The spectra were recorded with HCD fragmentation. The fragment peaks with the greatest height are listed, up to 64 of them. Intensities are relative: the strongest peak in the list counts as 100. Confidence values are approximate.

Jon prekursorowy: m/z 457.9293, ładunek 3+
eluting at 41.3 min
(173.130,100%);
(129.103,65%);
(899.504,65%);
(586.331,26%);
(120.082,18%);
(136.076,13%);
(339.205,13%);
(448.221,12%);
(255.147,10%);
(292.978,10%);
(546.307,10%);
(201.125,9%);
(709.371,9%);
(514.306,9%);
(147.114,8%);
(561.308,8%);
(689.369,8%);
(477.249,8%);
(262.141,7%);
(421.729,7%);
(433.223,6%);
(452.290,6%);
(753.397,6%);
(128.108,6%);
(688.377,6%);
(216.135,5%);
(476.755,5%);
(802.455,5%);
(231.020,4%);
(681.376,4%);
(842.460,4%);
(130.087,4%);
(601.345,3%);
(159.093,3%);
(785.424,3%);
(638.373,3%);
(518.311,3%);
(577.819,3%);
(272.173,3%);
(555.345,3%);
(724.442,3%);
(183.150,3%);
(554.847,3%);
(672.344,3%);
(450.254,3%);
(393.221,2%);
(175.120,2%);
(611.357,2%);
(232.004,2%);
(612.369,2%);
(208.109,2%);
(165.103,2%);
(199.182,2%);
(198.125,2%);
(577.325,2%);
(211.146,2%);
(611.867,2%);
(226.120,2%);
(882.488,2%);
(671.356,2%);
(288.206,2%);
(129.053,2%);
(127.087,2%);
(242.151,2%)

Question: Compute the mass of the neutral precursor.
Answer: 1370.766 Da, which is the difference m/z − 1.00728 multiplied by 3.

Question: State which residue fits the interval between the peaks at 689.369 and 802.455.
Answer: A difference of 113.086 is observed; it matches leucine or isoleucine (L/I), residue mass 113.084.

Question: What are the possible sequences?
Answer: SIGSKPLQIWDK - 0.99

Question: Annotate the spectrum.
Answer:
* 173.130 = a2
* 129.103 = y1-H2O
* 899.504 = y7
* 586.331 = y10^2
* 339.205 = int PLQ
* 448.221 = y3
* 201.125 = b2
* 514.306 = y8^2
* 147.114 = y1
* 561.308 = y4
* 689.369 = y5
* 262.141 = y2
* 452.290 = int PLQI
* 753.397 = int PLQIWD
* 216.135 = int SK
* 802.455 = y6
* 130.087 = y1-NH3
* 159.093 = immonium W
* 785.424 = y6-NH3
* 638.373 = int PLQIW
* 577.819 = y10-NH3^2
* 183.150 = int PL-CO
* 672.344 = y5-NH3
* 450.254 = y7^2
* 393.221 = y6-NH3^2
* 198.125 = int SK-H2O
* 577.325 = y10-H2O^2
* 211.146 = int PL
* 882.488 = y7-NH3
* 671.356 = y5-H2O
* 242.151 = int LQ